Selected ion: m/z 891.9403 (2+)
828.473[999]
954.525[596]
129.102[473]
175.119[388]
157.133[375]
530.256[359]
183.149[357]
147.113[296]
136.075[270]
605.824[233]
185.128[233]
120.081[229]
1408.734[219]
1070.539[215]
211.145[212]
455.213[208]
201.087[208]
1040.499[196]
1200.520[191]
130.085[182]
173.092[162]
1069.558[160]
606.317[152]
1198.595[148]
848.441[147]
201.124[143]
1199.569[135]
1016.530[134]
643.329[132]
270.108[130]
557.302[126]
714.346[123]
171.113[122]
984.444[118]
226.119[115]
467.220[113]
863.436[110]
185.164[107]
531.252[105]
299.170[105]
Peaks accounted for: y1 at 175.119 | y4 at 530.256 | y8 at 954.525 | y9 at 1069.558 | y10 at 1198.595 | y12 at 1408.734 | b2 at 201.087 | b3-H2O at 270.108 | a2 at 173.092 | internal PLED at 455.213
Possible identities:
1. AESSPLEDPTLLPEER [firm]
Chemical formula: C76H123N19O30 | Explained intensity: 29% | Bond coverage: 7 of 15 | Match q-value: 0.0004 | Stretches of unproven order: A1-E2, P5-L6, P9-L12, P13-E15

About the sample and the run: The analysed material came from Arabidopsis thaliana. The proteins were cleaved with trypsin. Measured on Orbitrap Exploris 480 (HCD).